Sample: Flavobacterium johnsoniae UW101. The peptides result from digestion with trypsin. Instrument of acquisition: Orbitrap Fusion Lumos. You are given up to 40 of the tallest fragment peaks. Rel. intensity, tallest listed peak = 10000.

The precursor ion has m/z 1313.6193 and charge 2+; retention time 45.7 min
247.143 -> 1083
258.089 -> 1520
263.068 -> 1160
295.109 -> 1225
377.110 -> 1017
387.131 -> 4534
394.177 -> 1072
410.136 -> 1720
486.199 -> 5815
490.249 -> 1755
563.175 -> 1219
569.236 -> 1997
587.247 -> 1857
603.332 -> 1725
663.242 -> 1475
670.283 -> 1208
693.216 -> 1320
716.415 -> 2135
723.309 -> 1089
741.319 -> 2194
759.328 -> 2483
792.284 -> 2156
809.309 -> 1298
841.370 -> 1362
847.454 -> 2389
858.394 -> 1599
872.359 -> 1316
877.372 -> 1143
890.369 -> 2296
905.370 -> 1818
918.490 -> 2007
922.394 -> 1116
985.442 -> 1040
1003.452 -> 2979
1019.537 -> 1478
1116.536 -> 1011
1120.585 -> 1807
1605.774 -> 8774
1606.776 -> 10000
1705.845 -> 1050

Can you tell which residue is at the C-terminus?
Lysine [K].

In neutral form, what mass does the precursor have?
2625.224 Da, found by subtracting 1.00728 from the m/z and multiplying the difference by 2.

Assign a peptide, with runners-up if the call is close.
  VFM(ox)DNGELVPC(cam)EVTTAMLIDEVK (confident, 99%)

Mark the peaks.
490.249 [y4], 603.332 [y5], 716.415 [y6], 847.454 [y7], 918.490 [y8], 1019.537 [y9], 1120.585 [y10], 1605.774 [y14], 247.143 [b2], 394.177 [b3], 809.309 [b7], 922.394 [b8], 663.242 [b6-NH3], 792.284 [b7-NH3], 858.394 [b8-CH4SO], 905.370 [b8-NH3], 1003.452 [b9-H2O], 258.089 [internal PC(cam)], 263.068 [internal M(ox)D], 295.109 [internal FM(ox)], 377.110 [internal M(ox)DN], 387.131 [internal PC(cam)E], 410.136 [internal FM(ox)D], 486.199 [internal VPC(cam)E], 587.247 [internal PC(cam)EVT], 1606.776 [y14 iso1]

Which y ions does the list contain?
y4, y5, y6, y7, y8, y9, y10 and y14.